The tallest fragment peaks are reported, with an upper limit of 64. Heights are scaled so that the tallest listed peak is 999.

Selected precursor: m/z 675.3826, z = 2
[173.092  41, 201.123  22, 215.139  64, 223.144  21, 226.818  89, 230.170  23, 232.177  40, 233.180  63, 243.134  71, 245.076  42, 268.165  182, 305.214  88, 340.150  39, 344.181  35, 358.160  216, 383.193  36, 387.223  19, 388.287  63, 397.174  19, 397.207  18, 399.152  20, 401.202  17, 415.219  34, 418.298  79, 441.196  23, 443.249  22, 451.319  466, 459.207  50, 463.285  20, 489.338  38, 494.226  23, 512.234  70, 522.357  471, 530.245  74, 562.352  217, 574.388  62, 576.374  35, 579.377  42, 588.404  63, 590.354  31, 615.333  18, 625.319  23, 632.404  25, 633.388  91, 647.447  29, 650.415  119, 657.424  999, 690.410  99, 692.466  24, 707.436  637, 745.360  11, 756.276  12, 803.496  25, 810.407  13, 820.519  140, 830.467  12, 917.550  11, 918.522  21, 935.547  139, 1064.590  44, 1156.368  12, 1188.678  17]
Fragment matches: 451.32 (y1) | 522.36 (y2) | 650.42 (y3) | 707.44 (y4) | 820.52 (y5) | 935.55 (y6) | 1064.59 (y7) | 173.09 (b2) | 415.22 (b4) | 530.25 (b5) | 632.40 (y3-H2O) | 633.39 (y3-NH3) | 690.41 (y4-NH3) | 803.50 (y5-NH3) | 918.52 (y6-NH3) | 268.17 (b3-H2O) | 397.21 (b4-H2O) | 512.23 (b5-H2O) | 625.32 (b6-H2O) | 387.22 (a4) | 215.14 (int. TL) | 243.13 (int. LE) | 245.08 (int. ED) | 340.15 (int. LED-H2O) | 344.18 (int. TLE) | 358.16 (int. LED) | 459.21 (int. TLED) | 305.21 (whole tag)
Peptide call: ATLEDLGQAK(+304.21)
Est. probability: 99%
Molecular formula: C52[13C]7H101N13[15N]2O20
Bonds covered: 8 of 9
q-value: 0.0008
Neutral mass: 1348.751 Da
Order taken from the database: A1-T2

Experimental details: Peptides were produced with trypsin as the protease. The experiment used Orbitrap Fusion Lumos as its mass spectrometer.